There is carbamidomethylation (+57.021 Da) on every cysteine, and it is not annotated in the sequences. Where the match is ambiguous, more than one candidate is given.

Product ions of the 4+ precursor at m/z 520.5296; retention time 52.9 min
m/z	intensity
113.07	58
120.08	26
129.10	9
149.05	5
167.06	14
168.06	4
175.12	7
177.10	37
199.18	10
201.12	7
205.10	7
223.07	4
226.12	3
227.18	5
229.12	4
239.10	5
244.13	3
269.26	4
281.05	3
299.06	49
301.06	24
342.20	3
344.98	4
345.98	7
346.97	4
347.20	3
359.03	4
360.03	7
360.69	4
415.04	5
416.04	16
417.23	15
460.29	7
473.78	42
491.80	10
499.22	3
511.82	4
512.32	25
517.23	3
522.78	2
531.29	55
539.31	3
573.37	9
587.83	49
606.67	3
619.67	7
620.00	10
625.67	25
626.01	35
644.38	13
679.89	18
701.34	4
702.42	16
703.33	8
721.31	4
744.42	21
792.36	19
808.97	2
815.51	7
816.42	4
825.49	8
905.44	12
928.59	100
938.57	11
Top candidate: GFGSDKEAILDIITSRSNR (confidence 0.99)
Cleavages seen: 12 of 18 | From protein: Annexin A6 (ANXA6, P08133) | Protein's organism: Homo sapiens | Observed mass: 2078.089 Da
Labelled peaks:
m/z 531.29: y9^2
m/z 587.83: y10^2
m/z 473.78: y8^2
m/z 177.10: a2
m/z 626.01: y17^3 13C
m/z 120.08: immonium F
m/z 625.67: y17^3
m/z 744.42: y13^2
m/z 792.36: b8
m/z 679.89: y12^2
m/z 417.23: y7^2
m/z 644.38: y11^2
m/z 905.44: b9
m/z 199.18: int IL-CO
m/z 175.12: y1
m/z 205.10: b2
m/z 201.12: int LD-CO
m/z 227.18: int IL
m/z 229.12: int LD
m/z 721.31: b7
m/z 360.69: y6^2
m/z 342.20: int ILD
m/z 606.67: y16^3
m/z 539.31: y14^3
m/z 244.13: int DK
m/z 522.78: y9-NH3^2

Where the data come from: Sample species: Homo sapiens. The proteins had been digested by trypsin. Dissociation method: HCD.